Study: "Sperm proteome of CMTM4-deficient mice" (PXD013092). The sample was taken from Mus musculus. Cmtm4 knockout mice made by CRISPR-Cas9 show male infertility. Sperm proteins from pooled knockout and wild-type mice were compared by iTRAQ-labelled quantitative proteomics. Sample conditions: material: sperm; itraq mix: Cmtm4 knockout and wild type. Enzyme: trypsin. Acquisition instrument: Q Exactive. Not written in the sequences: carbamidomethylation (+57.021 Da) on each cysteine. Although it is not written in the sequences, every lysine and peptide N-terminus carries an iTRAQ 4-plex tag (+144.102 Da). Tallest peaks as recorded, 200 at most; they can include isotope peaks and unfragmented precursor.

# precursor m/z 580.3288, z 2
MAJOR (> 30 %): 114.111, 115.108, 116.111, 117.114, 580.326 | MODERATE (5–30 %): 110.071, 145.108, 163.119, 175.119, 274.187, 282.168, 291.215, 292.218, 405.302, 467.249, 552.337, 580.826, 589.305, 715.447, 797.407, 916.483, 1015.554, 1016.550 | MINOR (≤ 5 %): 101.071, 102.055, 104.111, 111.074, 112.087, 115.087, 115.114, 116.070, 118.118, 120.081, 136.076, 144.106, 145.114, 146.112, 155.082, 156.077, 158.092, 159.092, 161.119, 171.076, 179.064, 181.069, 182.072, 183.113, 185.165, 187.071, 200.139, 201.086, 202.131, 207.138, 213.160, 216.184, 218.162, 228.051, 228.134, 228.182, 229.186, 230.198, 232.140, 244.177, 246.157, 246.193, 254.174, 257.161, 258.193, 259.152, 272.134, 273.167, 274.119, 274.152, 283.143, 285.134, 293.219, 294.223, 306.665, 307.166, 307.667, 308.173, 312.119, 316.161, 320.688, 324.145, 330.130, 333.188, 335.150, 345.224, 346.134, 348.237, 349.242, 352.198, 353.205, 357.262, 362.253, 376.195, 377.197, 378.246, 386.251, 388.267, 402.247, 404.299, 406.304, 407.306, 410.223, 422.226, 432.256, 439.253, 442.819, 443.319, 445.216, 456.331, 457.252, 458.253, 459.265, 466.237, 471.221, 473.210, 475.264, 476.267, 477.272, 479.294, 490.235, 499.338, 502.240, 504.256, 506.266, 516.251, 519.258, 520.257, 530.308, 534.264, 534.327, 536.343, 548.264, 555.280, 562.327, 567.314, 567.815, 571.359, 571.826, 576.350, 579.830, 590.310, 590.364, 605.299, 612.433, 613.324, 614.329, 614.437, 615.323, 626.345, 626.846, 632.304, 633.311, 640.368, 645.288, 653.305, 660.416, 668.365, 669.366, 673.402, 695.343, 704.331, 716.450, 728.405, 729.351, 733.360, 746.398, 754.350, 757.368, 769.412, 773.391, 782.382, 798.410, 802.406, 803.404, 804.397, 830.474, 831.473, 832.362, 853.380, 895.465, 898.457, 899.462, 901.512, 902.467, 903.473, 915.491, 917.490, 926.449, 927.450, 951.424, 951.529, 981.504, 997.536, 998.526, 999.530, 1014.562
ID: NADGLIVASR (90%)
Precursor mass error: -4.2 ppm; Intensity explained: 35%; Backbone bonds with an ion: 8 of 9; Organism: Mus musculus; Order not shown by the fragments: A8-S9
Assigned peaks:
- 112.087: immonium R-NH3
- 114.111: reporter ion
- 115.108: reporter ion
- 115.114: reporter ion
- 116.111: reporter ion
- 117.114: reporter ion
- 118.118: reporter ion 13C
- 145.108: cleaved tag
- 146.112: cleaved tag 13C
- 158.092: y1-NH3
- 175.119: y1
- 259.152: b1
- 316.161: y3-NH3
- 333.188: y3
- 432.256: y4
- 445.216: b3
- 502.240: b4
- 615.323: b5
- 715.447: y7
- 716.450: y7 13C
- 728.405: b6
- 830.474: y8
- 831.473: y8 13C
- 901.512: y9